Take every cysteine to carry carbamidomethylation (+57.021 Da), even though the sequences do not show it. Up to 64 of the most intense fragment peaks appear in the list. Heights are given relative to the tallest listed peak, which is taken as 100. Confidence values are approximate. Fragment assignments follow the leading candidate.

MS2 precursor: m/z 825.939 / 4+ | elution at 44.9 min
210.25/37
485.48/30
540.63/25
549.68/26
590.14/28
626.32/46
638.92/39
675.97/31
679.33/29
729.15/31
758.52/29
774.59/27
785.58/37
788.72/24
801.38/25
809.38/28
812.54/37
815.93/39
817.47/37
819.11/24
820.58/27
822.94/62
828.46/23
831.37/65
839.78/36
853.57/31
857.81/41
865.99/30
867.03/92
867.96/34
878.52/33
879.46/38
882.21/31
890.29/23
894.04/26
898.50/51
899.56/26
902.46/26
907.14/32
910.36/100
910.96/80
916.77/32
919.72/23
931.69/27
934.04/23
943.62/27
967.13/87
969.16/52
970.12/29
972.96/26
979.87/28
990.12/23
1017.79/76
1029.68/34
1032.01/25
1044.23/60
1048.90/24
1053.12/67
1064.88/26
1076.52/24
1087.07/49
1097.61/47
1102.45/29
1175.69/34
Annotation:
910.36 y18++
867.03 y17++
967.13 y19++
1017.79 y20++
1053.12 y21++
831.37 y16++
898.50 b8
1097.61 b10
839.78 y25+++
1175.69 y11
485.48 b9++
1102.45 y22++
679.33 y6
820.58 b16++
774.59 y15++
899.56 b8 isotope
1076.52 y10
Ranked matches:
1. KVTTPEEIAQVATISANGDTVVGNLISDAMKK | 90%
Modifications: none | Calculated mass: 3299.7283 Da | Explained intensity: 35% | Bonds covered: 14 of 31 | Species: Caenorhabditis elegans | Stretches of unproven order: K1-E7, G18-V21, G23-I26, S27-K32

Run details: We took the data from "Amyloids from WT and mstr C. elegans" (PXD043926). Organism(s): Caenorhabditis elegans. Proteins were proteolysed with trypsin. MS instrument: Orbitrap Fusion Lumos | fragmentation: HCD. Fragments were measured at unit resolution, so match them within 0.5 m/z.